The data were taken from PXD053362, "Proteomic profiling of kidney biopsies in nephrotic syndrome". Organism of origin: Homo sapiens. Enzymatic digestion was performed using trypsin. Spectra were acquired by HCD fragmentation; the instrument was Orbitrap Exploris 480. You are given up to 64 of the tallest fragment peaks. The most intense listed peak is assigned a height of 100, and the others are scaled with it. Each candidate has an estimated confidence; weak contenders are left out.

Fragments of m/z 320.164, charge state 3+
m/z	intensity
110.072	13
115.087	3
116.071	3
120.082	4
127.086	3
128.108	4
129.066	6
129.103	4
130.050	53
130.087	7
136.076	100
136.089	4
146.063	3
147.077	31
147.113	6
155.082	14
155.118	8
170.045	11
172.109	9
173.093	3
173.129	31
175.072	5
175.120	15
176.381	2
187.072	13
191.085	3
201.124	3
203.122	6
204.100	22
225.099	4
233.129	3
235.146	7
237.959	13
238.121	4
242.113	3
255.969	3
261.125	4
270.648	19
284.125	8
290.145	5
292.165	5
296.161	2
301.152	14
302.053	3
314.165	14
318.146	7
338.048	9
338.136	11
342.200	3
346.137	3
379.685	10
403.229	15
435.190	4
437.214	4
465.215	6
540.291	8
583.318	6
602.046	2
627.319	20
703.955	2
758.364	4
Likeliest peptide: TVMSHLDR 0.99
PTMs: none
Formula: C39H67N13O13S
Calculated monoisotopic mass: 957.4702 Da
Matched intensity: 27%
Bond coverage: 6 of 7
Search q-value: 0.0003
From protein: N-acetyltaurine hydrolase (PTER, Q96BW5)
Protein positions: 226-233
Protein's organism: Homo sapiens
Observed mass: 957.470 Da
Labelled peaks:
110.072,imm(H)
173.129,a2
175.120,y1
201.124,b2
270.648,y4(2+)
290.145,y2
314.165,y5(2+)
318.146,internal VMS
379.685,y6(2+)
403.229,y3
540.291,y4
627.319,y5
758.364,y6